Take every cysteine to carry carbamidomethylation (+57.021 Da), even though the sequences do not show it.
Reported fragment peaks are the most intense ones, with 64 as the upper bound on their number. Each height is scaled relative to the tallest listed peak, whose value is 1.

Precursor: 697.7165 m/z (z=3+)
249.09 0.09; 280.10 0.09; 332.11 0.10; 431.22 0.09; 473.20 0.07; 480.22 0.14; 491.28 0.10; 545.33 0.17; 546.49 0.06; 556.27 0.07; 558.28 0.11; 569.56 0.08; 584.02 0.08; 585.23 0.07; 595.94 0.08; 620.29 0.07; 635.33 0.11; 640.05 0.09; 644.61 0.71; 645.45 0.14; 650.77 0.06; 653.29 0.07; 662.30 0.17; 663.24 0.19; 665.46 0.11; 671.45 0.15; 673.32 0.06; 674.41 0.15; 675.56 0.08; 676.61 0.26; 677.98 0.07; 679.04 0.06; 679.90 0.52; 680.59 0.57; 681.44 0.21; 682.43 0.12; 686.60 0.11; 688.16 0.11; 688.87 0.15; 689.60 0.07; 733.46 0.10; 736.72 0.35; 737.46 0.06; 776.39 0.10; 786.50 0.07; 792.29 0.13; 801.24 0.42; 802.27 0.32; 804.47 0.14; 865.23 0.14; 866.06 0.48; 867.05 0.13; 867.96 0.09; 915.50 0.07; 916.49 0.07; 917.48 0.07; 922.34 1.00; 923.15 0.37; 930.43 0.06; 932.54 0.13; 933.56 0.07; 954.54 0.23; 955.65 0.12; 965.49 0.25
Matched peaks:
786.50	y7
954.54	y9
595.94	y11^2+
644.61	y12^2+
679.90	y13^2+
736.72	y14^2+
801.24	y15^2+
922.34	y17^2+
249.09	b2
491.28	b4
620.29	b5
733.46	b6
804.47	b7
569.56	b10^2+
653.29	b12^2+
688.87	b13^2+
473.20	b4-18
776.39	a7
955.65	y9 isotope
Rank 1: TM(ox)LEEIAPVHPAAWVALAR
Reliability: high
Not ruled out: n/a
Mods: oxidation on M2
Molecular formula: C95H151N25O26S
Precursor mass error: +14.0 ppm
Matched intensity: 41%
Observed mass: 2090.128 Da
Order taken from the database: T1-M2, L3-E4, V9-H10, P11-A12, W14-R19

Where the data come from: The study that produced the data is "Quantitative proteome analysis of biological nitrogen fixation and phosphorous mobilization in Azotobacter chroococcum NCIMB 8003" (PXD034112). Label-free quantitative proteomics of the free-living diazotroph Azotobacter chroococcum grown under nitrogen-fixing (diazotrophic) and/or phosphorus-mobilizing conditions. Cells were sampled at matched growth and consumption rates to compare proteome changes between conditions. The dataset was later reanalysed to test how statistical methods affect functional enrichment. Experimental condition: organism: Azotobacter chroococcum; strain: NCIMB 8003; material: cells. Proteolytic enzyme: trypsin. Precursors were fragmented using CID; instrument: Orbitrap Fusion. Fragment masses are of low resolution, good to about 0.5 m/z.